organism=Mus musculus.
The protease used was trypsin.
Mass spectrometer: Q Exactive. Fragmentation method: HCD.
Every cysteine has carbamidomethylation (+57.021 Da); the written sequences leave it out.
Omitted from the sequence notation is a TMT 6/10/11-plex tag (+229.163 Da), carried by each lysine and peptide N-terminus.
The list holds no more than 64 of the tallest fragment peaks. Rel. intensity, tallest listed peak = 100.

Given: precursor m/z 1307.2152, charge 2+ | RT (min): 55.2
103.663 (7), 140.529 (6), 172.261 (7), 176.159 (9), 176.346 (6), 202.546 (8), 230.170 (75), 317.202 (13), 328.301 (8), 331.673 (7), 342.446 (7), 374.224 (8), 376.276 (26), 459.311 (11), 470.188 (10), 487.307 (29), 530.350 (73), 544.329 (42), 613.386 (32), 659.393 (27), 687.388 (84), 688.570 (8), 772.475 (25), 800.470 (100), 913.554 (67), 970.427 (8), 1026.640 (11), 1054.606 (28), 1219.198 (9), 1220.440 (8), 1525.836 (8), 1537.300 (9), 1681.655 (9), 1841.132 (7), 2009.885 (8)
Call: SGLGE(me)LILPENEP(ox)GSSIMPGK
Estimated probability: 0.50
Lower-ranked matches: SGLGE(me)LILPENEPGSSIM(ox)PGK (0.35); anything else (0.15)
Positional isomers that this scan does not fully resolve.
Protein's organism: Mus musculus | Neutral mass: 2612.416 Da
Ion assignments for the leading candidate:
y1 376.276
y3 530.350
b1 317.202
b2 374.224
b3 487.307
b4 544.329
b5 687.388
b6 800.470
b7 913.554
b8 1026.640
a3 459.311
a5 659.393
a6 772.475
internal PENE 470.188
cleaved tag 230.170